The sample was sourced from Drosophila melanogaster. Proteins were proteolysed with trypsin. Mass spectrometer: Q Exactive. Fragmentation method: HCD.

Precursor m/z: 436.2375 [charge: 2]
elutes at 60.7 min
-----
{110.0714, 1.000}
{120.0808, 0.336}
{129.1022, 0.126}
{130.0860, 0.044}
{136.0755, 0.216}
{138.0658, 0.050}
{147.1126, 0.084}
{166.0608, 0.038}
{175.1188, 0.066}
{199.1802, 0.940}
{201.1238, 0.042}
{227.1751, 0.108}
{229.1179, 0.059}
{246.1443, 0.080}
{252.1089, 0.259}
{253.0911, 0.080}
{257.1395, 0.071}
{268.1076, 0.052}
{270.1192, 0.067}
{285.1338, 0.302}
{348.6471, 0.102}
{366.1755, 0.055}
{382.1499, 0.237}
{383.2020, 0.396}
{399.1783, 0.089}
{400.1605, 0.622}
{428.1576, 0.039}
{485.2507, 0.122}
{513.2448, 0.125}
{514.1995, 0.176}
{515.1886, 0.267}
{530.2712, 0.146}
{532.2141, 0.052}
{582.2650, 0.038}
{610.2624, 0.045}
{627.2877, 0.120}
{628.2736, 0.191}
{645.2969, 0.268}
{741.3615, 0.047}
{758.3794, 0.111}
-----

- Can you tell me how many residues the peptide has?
  7 residues in total.

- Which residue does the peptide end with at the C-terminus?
  Leucine or isoleucine, i.e. L/I.

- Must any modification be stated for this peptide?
  No reportable modification.

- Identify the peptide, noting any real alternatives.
  LLDFHNI
Match confidence: 99%

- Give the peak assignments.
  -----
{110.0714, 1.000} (imm H)
{120.0808, 0.336} (imm F)
{129.1022, 0.126} (?)
{130.0860, 0.044} (?)
{136.0755, 0.216} (?)
{138.0658, 0.050} (?)
{147.1126, 0.084} (?)
{166.0608, 0.038} (?)
{175.1188, 0.066} (?)
{199.1802, 0.940} (a2)
{201.1238, 0.042} (?)
{227.1751, 0.108} (b2)
{229.1179, 0.059} (y2-17)
{246.1443, 0.080} (y2)
{252.1089, 0.259} (internal HN)
{253.0911, 0.080} (?)
{257.1395, 0.071} (internal FH-28)
{268.1076, 0.052} (?)
{270.1192, 0.067} (?)
{285.1338, 0.302} (internal FH)
{348.6471, 0.102} (?)
{366.1755, 0.055} (y3-17)
{382.1499, 0.237} (?)
{383.2020, 0.396} (y3)
{399.1783, 0.089} (internal FHN)
{400.1605, 0.622} (internal DFH)
{428.1576, 0.039} (?)
{485.2507, 0.122} (?)
{513.2448, 0.125} (y4-17)
{514.1995, 0.176} (internal DFHN)
{515.1886, 0.267} (?)
{530.2712, 0.146} (y4)
{532.2141, 0.052} (?)
{582.2650, 0.038} (?)
{610.2624, 0.045} (?)
{627.2877, 0.120} (y5-18)
{628.2736, 0.191} (y5-17)
{645.2969, 0.268} (y5)
{741.3615, 0.047} (y6-17)
{758.3794, 0.111} (y6)
-----

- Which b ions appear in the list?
  b2.

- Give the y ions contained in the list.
  y2, y3, y4, y5 and y6.